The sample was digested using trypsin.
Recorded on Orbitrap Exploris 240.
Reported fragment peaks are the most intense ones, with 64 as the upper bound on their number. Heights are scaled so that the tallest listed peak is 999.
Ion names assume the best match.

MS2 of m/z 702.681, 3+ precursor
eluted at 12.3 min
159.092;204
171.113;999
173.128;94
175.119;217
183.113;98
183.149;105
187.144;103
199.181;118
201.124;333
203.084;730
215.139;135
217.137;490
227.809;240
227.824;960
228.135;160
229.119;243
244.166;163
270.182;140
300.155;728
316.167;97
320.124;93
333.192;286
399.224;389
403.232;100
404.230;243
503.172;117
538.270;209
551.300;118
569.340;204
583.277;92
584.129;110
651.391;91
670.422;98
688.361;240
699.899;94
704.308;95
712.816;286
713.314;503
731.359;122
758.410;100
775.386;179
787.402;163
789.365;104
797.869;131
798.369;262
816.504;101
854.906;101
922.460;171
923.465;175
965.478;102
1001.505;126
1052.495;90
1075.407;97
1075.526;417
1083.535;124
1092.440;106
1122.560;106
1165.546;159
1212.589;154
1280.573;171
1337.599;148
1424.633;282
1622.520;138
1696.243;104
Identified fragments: 333.192 is y2 | 404.230 is y3 | 551.300 is y4 | 688.361 is y5 | 775.386 is y6 | 922.460 is y7 | 1165.546 is y9 | 583.277 is y9(2+) | 1280.573 is y10 | 1337.599 is y11 | 1424.633 is y12 | 712.816 is y12(2+) | 797.869 is y14(2+) | 171.113 is b2 | 300.155 is b3 | 399.224 is b4 | 316.167 is y2-NH3 | 704.308 is y12-NH3(2+) | 789.365 is y14-NH3(2+) | 173.128 is internal-IS-CO | 183.113 is internal-IS-H2O | 201.124 is internal-IS | 229.119 is internal-EV | 270.182 is internal-VIG | 159.092 is imm. W | 923.465 is y7 isotope
Putative peptide: GIEVIGISGDNEFSHFAWK
ID confidence: 99%
Calculated monoisotopic mass: 2105.0218 Da
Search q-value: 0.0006
Residues the ladder does not order: G1-I2, G6-I7, N11-E12, W18-K19